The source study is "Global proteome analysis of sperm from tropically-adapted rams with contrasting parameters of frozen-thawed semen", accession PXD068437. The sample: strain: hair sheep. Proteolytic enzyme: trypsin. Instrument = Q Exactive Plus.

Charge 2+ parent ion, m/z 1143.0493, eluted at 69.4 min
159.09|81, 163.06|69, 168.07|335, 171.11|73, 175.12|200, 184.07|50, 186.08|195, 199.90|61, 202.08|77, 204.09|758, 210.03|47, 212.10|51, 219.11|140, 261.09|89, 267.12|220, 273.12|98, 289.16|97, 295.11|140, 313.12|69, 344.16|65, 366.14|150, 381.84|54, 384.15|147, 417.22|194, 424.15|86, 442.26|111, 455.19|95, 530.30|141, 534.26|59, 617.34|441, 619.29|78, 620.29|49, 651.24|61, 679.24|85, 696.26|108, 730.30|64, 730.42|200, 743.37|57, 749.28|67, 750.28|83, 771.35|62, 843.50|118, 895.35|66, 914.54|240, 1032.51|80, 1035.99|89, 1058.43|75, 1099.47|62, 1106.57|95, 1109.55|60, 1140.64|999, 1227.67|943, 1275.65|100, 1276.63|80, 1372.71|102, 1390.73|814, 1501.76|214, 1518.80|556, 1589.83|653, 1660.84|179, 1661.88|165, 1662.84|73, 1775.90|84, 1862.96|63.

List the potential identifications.
  YMESNAAQYSPEALLSIQNR: very strong

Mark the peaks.
175.12 is y1, 184.07 is internal SN-H2O, 202.08 is internal SN, 261.09 is internal ME, 267.12 is a2, 273.12 is internal SNA, 289.16 is y2, 295.11 is b2, 417.22 is y3, 424.15 is b3, 442.26 is internal LSIQ, 530.30 is y4, 617.34 is y5, 679.24 is b6-NH3, 696.26 is b6, 730.42 is y6, 749.28 is b7-H2O, 750.28 is b7-NH3, 843.50 is y7, 895.35 is b8, 914.54 is y8, 1058.43 is b9, 1140.64 is y10, 1227.67 is y11, 1372.71 is y12-H2O, 1390.73 is y12, 1501.76 is y13-NH3, 1518.80 is y13, 1589.83 is y14, 1660.84 is y15

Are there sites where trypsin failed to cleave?
Missed sites: 0.

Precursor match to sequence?
That is an error of +2.0 ppm, since the calculated m/z is 1143.0470.

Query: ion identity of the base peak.
The peak at m/z 1140.64 is y10: the last 10 residues (PEALLSIQNR), charge 1+.

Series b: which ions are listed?
b2, b3, b6, b8 and b9.